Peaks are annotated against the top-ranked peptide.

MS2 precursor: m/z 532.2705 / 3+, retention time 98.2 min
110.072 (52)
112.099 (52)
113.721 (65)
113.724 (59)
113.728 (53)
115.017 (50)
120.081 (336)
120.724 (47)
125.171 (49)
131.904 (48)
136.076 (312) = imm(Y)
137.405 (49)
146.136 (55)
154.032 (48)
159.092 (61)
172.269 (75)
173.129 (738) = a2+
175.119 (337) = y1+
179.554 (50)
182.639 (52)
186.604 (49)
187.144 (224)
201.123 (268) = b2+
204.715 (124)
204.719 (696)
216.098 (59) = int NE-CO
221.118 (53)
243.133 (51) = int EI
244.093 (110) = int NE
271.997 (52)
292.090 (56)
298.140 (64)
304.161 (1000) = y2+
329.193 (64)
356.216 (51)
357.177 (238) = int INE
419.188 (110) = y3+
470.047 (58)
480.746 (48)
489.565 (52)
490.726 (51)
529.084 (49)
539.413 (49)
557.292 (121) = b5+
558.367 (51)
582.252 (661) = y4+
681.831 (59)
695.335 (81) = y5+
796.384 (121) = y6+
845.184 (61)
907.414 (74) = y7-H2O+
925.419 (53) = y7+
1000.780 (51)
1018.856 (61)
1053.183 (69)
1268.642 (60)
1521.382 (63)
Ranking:
1. SLINEIETIYDER	99%
Modified residues: none
Elemental formula: C69H111N17O26
Theoretical neutral mass: 1593.7886 Da
Precursor error: +0.7 ppm
Bond coverage: 9 of 12
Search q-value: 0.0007
Residues the ladder does not order: S1-L2, I3-E5

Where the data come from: Cleavage enzyme: trypsin. The instrument used was Q Exactive.